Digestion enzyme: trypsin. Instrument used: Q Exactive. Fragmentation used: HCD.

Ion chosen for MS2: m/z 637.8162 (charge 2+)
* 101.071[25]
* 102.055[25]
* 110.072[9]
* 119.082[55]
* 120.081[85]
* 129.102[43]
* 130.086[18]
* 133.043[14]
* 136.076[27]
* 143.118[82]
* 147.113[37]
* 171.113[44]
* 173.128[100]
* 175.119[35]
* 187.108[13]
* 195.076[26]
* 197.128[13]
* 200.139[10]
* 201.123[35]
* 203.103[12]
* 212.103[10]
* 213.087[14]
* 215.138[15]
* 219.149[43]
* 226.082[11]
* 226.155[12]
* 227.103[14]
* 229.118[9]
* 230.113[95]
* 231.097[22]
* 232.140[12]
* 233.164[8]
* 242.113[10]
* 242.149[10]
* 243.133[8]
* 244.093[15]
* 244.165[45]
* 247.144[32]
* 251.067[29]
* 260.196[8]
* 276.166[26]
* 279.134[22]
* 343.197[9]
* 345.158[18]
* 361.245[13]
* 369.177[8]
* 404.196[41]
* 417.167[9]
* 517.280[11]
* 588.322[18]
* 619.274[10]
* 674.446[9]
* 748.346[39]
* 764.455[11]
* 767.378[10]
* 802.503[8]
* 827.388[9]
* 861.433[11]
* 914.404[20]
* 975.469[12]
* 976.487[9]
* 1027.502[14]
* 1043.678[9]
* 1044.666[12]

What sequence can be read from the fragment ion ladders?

Precursor at m/z 637.8162 and 2+, hence neutral mass 1273.618 Da.

y ions, from the C-terminus, starting at water plus a proton (19.018):
y1 147.113: +128.095 = K
y2 244.165: +97.052 = P
y3 404.196: +160.031 = C(+57.02)
y4 517.280: +113.084 = L/I
y5 588.322: +71.042 = A
y6 748.346: +160.024 = C(+57.02)
y7 861.433: +113.087 = L/I
y8 975.469: +114.036 = N
Subtract the last y ion from the whole peptide (MH+): 299.16 = a gap (could be L/I + W, in either order)

What the steps support is [gap 299.16]NLC[+57.0215]ALC[+57.0215]PK; they leave the rest open. Leu and Ile weigh the same, so both are written L.

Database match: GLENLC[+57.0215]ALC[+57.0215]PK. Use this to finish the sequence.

Gap 299.16 -> GLE (299.148)
Its calculated mass is 1273.616 Da, and the precursor gives 1273.618.

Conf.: 0.99
Matched peaks: 102.055 is imm E, 129.102 is y1-H2O, 130.086 is y1-NH3, 133.043 is imm C(cam), 143.118 is a2, 147.113 is y1, 171.113 is b2, 226.155 is y2-H2O, 244.165 is y2, 345.158 is int LC[+57.0215]A, 404.196 is y3, 517.280 is y4, 588.322 is y5, 748.346 is y6, 861.433 is y7, 975.469 is y8